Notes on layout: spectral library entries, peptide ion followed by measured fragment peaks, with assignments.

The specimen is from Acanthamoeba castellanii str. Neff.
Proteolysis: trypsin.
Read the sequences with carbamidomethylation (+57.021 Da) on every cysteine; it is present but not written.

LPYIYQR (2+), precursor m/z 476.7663
101.07 1 Q immonium
110.07 2
136.08 19 Y immonium
158.09 2 y1-NH3
175.12 16 y1
181.10 2
183.15 8 a2
184.13 1
210.15 1
233.13 31 internal PY-CO
249.16 6 internal YI-CO
261.12 19 internal PY
268.14 2
269.12 2
277.16 3 internal YI
286.15 6 y2-NH3
292.13 6 internal YQ
303.18 4 y2
354.24 1
374.21 6 b3
376.19 2
420.73 1
421.28 6
431.24 1
432.19 4
449.22 6 y3-NH3
466.24 33 y3
579.32 70 y4
590.32 4
607.36 2
643.35 1
652.44 2
661.36 1
678.39 2
725.36 3 y5-NH3
742.39 100 y5
839.44 38 y6
841.44 3
P(correct): 0.99

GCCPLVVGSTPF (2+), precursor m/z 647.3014
110.07 3
120.08 5 F immonium
129.10 4
133.04 7 C(cam) immonium
136.08 8
159.09 3
175.12 3
210.03 9
211.14 5 internal PL
212.10 3
218.06 5 b2
263.14 100 y2
272.17 4
274.12 3
287.08 6
310.21 5 internal PLV
327.17 3
346.18 6 y3-H2O
364.19 6 y3
371.17 7 internal CPL
378.09 5 b3
470.24 4 internal CPLV
472.22 3
502.25 4
544.29 4
588.23 4 b5
592.27 5
596.29 4
607.31 8 y6
659.29 4
687.30 12 b6
786.37 4 b7
894.48 3
929.41 5
1043.45 7
1104.60 10
1219.62 9
1332.71 7
1446.75 10
1543.80 14
P(correct): 0.99